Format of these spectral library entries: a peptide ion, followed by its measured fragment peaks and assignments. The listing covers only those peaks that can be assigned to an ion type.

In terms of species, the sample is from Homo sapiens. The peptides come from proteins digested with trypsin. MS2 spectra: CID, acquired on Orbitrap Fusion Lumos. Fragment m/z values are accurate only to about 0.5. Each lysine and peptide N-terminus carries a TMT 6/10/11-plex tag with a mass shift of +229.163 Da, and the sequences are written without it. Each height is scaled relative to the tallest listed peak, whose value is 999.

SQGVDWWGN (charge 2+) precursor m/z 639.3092
[1146.29, 58] b8 13C;
[1145.34, 106] b8;
[903.29, 263] b6 13C;
[902.24, 999] b6;
[717.19, 50] b5 13C;
[716.22, 189] b5;
[678.06, 58] y5 13C;
[677.04, 260] y5;
[630.09, 247] precursor-H2O++;
[602.24, 77] b4 13C;
[601.13, 429] b4;
[562.00, 115] y4;
[474.09, 82] a3;
[445.18, 50] b2;
[377.04, 111] y3 13C;
[376.02, 550] y3;
[359.03, 112] y3-NH3
Match confidence: 0.99

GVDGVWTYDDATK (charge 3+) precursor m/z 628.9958
[944.31, 96] b7;
[843.28, 169] b6;
[779.16, 48] y5 13C;
[778.20, 128] y5;
[760.26, 117] y5-H2O;
[755.73, 999] b12++;
[705.15, 741] b11++;
[669.52, 142] b10++;
[663.20, 78] y4;
[658.19, 120] b5 13C;
[657.21, 259] b5;
[645.19, 79] y4-H2O;
[622.90, 139] precursor-H2O+++;
[558.14, 78] b4;
[554.41, 92] b8++;
[548.17, 89] y3;
[545.12, 325] b8-H2O++;
[521.86, 82] y7++;
[501.14, 71] b3;
[478.17, 130] y2 13C;
[477.15, 435] y2;
[472.93, 210] b7++;
[463.82, 113] b7-H2O++;
[422.19, 77] b6++;
[377.12, 122] y1 13C;
[376.13, 481] y1
Match confidence: 0.99